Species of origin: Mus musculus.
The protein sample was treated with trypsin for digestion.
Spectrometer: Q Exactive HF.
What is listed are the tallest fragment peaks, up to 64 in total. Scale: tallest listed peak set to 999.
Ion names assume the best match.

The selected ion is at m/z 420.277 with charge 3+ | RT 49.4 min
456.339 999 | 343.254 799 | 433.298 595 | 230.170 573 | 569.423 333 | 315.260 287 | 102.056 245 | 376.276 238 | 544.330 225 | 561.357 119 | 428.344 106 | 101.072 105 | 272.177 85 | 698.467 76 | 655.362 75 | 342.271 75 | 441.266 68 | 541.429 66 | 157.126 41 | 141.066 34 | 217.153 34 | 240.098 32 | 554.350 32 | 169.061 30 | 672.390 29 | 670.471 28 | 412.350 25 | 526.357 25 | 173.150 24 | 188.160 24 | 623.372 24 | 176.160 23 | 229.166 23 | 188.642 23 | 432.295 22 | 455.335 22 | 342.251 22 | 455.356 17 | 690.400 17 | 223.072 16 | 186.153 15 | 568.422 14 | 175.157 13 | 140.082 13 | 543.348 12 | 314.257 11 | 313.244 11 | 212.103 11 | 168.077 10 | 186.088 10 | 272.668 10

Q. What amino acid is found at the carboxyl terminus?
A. K, that is, lysine.

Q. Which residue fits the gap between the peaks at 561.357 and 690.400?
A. The peaks are 129.043 apart, matching glutamate (E) with residue mass 129.043.

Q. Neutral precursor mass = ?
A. Applying (m/z − 1.00728) × 3 yields 1257.809 Da.

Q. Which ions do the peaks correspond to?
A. y1 = 376.276, y1 2+ = 188.642, y2 = 433.298, y2 2+ = 217.153, y3 = 561.357, y4 = 690.400, b1 = 343.254, b2 = 456.339, b3 = 569.423, b4 = 698.467, y3-H2O = 543.348, y3-NH3 = 544.330, y3-NH3 2+ = 272.668, y4-H2O = 672.390, a1 = 315.260, a2 = 428.344, a3 = 541.429, a4 = 670.471, int QG = 186.088, imm Q = 101.072, imm E = 102.056, whole tag = 230.170

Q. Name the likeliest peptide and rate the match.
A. [+229.1629]-ILLEQGK[+229.1629]
Assignment confidence: 98%

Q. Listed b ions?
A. b1, b2, b3 and b4.

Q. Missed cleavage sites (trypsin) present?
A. No, none.